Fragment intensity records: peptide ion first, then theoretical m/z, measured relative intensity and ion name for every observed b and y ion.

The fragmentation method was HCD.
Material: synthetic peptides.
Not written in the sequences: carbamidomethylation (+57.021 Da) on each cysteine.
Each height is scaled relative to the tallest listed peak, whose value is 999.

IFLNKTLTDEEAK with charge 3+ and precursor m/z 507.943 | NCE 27
147.11	43	y1
218.15	113	y2
261.16	263	b2
346.66	17	y6++
347.19	17	y3
359.22	5	b6++
374.24	15	b3
476.24	78	y4
488.29	3	b4
517.77	125	y9++
574.79	252	y10++
591.26	78	y5
616.38	14	b5
631.34	999	y11++
692.31	226	y6
704.87	996	y12++
717.43	50	b6
805.39	137	y7
830.51	9	b7
906.44	262	y8
1034.54	68	y9
1148.58	36	y10

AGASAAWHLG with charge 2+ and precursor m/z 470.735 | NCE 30
129.07	999	b2
189.12	185	y2
200.10	607	b3
287.14	252	b4
326.18	939	y3
358.17	194	b5
429.21	62	b6
512.26	367	y4
583.30	410	y5
654.34	300	y6
741.37	389	y7
812.40	75	y8

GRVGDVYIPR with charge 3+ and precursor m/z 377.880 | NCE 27
136.59	27	y2++
175.12	218	y1
193.13	17	y3++
214.13	23	b2
243.13	14	b5++
272.17	969	y2
274.66	23	y4++
292.66	23	b6++
313.20	9	b3
370.22	30	b4
374.19	7	b7++
385.26	536	y3
485.25	999	b5
548.32	622	y4
584.32	542	b6
647.39	14	y5
747.38	350	b7
762.41	3	y6
860.46	3	b8